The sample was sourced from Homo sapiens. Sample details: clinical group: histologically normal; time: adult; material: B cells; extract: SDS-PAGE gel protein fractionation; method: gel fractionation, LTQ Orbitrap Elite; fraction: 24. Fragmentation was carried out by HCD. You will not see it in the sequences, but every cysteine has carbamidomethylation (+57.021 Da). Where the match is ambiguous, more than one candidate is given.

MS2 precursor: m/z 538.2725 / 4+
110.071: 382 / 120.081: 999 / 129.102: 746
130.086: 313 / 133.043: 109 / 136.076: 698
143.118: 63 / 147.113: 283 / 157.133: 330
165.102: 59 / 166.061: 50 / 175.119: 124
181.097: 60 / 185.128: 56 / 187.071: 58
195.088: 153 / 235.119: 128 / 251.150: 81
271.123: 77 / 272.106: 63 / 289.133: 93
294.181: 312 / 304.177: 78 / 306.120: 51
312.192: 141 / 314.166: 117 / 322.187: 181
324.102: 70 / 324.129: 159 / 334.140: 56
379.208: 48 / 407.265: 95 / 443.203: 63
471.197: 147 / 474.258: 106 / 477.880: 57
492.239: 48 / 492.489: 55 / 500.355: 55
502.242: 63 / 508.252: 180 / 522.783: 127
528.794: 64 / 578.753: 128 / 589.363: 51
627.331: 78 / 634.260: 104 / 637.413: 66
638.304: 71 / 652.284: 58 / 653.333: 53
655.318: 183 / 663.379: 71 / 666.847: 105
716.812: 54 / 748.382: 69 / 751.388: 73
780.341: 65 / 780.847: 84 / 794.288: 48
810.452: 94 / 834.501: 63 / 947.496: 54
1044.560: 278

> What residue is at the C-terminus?
The residue is lysine (K).

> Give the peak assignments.
120.081 -> Imm-F, 129.102 -> y1-H2O, 136.076 -> Imm-Y, 110.071 -> Imm-H, 157.133 -> a2, 130.086 -> y1-NH3, 294.181 -> y2, 147.113 -> y1, 1044.560 -> y8, 655.318 -> b6, 322.187 -> b3, 508.252 -> b5, 324.129 -> HGE internal, 195.088 -> HG internal, 471.197 -> HGEF internal, 235.119 -> PH internal, 522.783 -> y8 2+, 133.043 -> Imm-C(cam), 474.258 -> y7 2+, 666.847 -> y10 2+, 407.265 -> y3, 810.452 -> y6, 289.133 -> CK internal, 251.150 -> LH internal, 304.177 -> b3-H2O, 751.388 -> PHFQQL internal, 663.379 -> y5, 638.304 -> PHFQQ internal, 324.102 -> YC internal, 748.382 -> y11 2+, 187.071 -> GE internal, 185.128 -> b2, 334.140 -> GEF internal, 492.489 -> y15 4+ iso1, 306.120 -> HGE-H2O internal, 492.239 -> y15 4+, 379.208 -> b4

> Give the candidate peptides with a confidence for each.
  ALHGEFYCKPHFQQLFK [near certain, 99%]